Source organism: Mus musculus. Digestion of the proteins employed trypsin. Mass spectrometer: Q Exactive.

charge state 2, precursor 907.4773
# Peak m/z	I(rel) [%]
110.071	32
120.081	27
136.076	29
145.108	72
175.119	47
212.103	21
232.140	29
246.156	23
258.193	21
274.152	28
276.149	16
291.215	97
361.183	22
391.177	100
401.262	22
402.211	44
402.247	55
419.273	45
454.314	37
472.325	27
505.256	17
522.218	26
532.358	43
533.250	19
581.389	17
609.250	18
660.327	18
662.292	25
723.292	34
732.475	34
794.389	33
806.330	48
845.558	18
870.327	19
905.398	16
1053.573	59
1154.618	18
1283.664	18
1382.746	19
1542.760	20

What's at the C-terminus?
Lysine, written K.

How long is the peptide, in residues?
Its length is 13 residues.

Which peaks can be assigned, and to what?
  291.215 y1
  419.273 y2
  532.358 y3
  732.475 y5
  845.558 y6
  276.149 b1
  391.177 b2
  522.218 b3
  609.250 b4
  723.292 b5
  870.327 b6
  401.262 y2-H2O
  402.247 y2-NH3
  806.330 b6-CH4SO
  905.398 b7-CH4SO
  145.108 cleaved tag

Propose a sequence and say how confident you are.
[iTRAQ4plex]-MDMSNM[Oxidation]VLSLIQK[iTRAQ4plex] (very high)

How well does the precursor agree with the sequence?
The error is +0.5 ppm, given a calculated m/z of 907.4768.

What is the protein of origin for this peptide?
A-kinase anchor protein 4 (Akap4, Q60662), residues 625 to 637; it is shared, with other genes numbering 1.

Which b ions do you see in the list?
b1, b2, b3, b4, b5 and b6.